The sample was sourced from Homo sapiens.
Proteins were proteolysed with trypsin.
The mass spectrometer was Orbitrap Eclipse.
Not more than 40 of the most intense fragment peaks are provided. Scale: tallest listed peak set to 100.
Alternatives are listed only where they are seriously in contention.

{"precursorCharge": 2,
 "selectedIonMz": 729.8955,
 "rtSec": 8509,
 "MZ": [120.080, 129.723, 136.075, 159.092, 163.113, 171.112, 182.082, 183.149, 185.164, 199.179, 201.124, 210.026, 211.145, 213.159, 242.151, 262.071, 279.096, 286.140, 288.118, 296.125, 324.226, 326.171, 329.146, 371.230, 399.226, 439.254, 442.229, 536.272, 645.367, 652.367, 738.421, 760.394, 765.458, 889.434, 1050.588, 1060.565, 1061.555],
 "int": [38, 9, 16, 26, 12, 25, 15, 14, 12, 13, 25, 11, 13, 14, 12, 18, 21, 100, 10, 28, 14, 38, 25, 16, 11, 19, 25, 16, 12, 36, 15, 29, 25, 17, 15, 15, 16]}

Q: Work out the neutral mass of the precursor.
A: Evaluating 2 × (m/z − 1.00728) gives 1457.776 Da.

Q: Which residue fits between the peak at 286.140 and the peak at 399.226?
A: Subtraction gives 113.086, which matches the residue mass of leucine or isoleucine (L/I) (113.084).

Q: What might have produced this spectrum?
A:
1. GLDIPLLDNVINY | confident, 99%

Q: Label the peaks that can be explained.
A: 136.075 is immonium Y | 171.112 is b2 | 182.082 is y1 | 279.096 is y2-NH3 | 286.140 is b3 | 296.125 is y2 | 326.171 is int. DIP | 329.146 is int. DNV | 371.230 is a4 | 399.226 is b4 | 439.254 is int. LDIP | 442.229 is int. LDNV | 652.367 is int. PLLDNV | 1050.588 is b10 | 1060.565 is y9

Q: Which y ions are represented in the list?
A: y1, y2 and y9.